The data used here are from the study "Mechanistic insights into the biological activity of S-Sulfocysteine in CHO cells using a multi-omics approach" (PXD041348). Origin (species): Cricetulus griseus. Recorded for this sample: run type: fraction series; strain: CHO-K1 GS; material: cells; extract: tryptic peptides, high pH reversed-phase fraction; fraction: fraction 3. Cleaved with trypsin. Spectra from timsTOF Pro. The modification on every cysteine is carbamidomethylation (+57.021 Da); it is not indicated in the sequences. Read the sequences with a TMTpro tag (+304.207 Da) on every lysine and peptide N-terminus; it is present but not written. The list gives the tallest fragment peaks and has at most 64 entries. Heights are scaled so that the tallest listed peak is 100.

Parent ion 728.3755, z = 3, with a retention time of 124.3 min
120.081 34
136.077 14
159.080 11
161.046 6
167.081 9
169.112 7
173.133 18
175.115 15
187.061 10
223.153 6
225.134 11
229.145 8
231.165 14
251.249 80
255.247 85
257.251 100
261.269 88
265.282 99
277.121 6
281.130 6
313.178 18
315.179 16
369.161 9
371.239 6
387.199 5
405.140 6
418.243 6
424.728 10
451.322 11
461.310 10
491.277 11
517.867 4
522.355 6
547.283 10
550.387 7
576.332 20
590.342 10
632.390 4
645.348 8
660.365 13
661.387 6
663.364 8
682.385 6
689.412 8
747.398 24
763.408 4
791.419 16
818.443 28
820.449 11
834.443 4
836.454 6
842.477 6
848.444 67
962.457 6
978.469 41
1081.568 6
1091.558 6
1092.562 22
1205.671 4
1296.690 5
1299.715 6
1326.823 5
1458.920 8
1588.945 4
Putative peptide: GVDSQGMLLCASIEGVSR
Probability correct: 99%
Formula: C84[13C]7H156N24[15N]2O31S2
Precursor error: -0.0 ppm
Precursor neutral mass: 2182.105 Da
Residues whose order the peaks leave open: G1-V2, M7-L8, G15-R18
Identified fragments: 418.243 [y4], 547.283 [y5], 660.365 [y6], 747.398 [y7], 818.443 [y8], 978.469 [y9], 1091.558 [y10], 461.310 [b2], 576.332 [b3], 663.364 [b4], 791.419 [b5], 848.444 [b6], 1092.562 [b8], 1205.671 [b9], 645.348 [b4-H2O], 962.457 [b7-NH3], 820.449 [a6]